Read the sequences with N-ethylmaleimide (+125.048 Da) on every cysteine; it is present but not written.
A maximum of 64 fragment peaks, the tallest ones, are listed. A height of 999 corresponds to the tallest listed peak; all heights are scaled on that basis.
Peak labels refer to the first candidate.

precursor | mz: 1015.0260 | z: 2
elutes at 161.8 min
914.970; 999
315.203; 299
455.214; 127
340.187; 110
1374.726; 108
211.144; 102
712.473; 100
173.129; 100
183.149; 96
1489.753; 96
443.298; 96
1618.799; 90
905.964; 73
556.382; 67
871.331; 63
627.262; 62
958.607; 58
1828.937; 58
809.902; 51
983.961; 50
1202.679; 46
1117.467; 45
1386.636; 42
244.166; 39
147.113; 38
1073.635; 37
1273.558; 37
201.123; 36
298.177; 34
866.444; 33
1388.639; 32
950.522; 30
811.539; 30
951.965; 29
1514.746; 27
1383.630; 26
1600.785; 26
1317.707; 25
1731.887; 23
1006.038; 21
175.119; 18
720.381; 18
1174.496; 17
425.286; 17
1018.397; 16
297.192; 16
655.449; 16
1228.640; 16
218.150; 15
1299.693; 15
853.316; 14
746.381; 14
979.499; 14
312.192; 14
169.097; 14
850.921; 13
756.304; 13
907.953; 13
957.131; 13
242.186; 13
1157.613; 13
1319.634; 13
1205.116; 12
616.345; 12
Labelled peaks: 147.113 is y(1) | 169.097 is int PA | 173.129 is a(2) | 183.149 is int IP-CO | 201.123 is b(2) | 211.144 is int IP | 218.150 is y(2) | 242.186 is int IK | 297.192 is y(3)-H2O | 298.177 is b(3) | 315.203 is y(3) | 340.187 is int PLE | 425.286 is y(4)-H2O | 443.298 is y(4) | 455.214 is int PLED | 556.382 is y(5) | 627.262 is int PLEDGD | 655.449 is y(6) | 712.473 is y(7) | 809.902 is y(15)++ | 811.539 is y(8) | 866.444 is y(16)++ | 905.964 is y(17)-H2O++ | 914.970 is y(17)++ | 958.607 is y(9) | 1073.635 is y(10) | 1202.679 is y(11) | 1299.693 is y(12)-H2O | 1317.707 is y(12) | 1374.726 is y(13) | 1489.753 is y(14) | 1600.785 is y(15)-H2O | 1618.799 is y(15) | 1731.887 is y(16) | 1828.937 is y(17)
First choice: SIPLEDGDEDFVGVIKPAK
Probability: 99%
Alternatives: none in contention
Modifications: none
Molecular formula: C91H145N21O31
Calculated mass: 2028.0415 Da
Cleavages seen: 17 of 18
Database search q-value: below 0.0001
Source protein: Dynein heavy chain, cytoplasmic (Dhc64C, P37276)
Observed mass: 2028.037 Da

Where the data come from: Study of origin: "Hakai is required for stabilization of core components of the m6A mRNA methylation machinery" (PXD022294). Organism(s): Drosophila melanogaster. Recorded for this sample: strain: S2R+; material: cells; genotype: control knockdown (lacZ dsRNA). The peptides come from proteins digested with trypsin. MS/MS on Q Exactive Plus, fragmentation by HCD.